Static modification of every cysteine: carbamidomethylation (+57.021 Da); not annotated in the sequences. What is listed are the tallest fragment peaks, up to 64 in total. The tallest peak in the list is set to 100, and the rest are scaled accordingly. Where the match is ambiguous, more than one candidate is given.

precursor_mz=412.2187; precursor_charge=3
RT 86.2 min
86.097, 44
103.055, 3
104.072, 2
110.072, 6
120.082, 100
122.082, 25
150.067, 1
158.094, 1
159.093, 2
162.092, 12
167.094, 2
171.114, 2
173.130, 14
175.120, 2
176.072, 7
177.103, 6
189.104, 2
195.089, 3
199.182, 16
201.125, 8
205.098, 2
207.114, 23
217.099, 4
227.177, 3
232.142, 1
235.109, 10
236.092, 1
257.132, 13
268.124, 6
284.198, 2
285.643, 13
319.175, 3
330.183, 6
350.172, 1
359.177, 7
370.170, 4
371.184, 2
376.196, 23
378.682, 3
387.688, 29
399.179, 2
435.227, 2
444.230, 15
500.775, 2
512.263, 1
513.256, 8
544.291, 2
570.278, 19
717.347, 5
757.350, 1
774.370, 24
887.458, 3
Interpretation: FSLIGFGHGSGR
P(correct): 99%
Alternatives: none in contention
Modifications: none | Chemical formula: C56H83N17O15 | Calculated monoisotopic mass: 1233.6255 Da | Error: +7.1 ppm | Bond coverage: 11 of 11 | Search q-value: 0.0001 | Observed mass: 1233.634 Da | Residues whose order the peaks leave open: none
Marked peaks: 120.082 is Imm-F, 86.097 is Imm-L/I, 387.688 is y8^2+, 774.370 is y8, 376.196 is y4, 207.114 is a2, 570.278 is y6, 199.182 is int(LI-CO), 444.230 is y9^2+, 173.130 is int(SL-CO), 257.132 is y5^2+, 285.643 is y6^2+, 235.109 is b2, 201.125 is int(SL), 513.256 is y5, 359.177 is y7^2+, 177.103 is int(GF-CO), 330.183 is b3-H2O, 110.072 is Imm-H, 717.347 is y7, 217.099 is b2-H2O, 195.089 is int(GH), 887.458 is y9, 319.175 is y3, 227.177 is int(LI), 378.682 is y8-H2O^2+, 544.291 is y11^2+, 175.120 is y1, 205.098 is int(GF), 500.775 is y10^2+, 171.114 is int(IG), 435.227 is y9-H2O^2+, 167.094 is int(GH-CO), 399.179 is int(GFGH), 284.198 is int(LIG), 232.142 is y2, 757.350 is y8-NH3, 158.094 is y1-NH3, 350.172 is y7-H2O^2+

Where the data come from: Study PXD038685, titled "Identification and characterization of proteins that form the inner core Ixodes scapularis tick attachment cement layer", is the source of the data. Organisms in this study: Ixodes scapularis and Oryctolagus cuniculus. The sample: extract: urea protein extract, trypsin digest. Digestion: trypsin. The mass spectrometer was Q Exactive HF.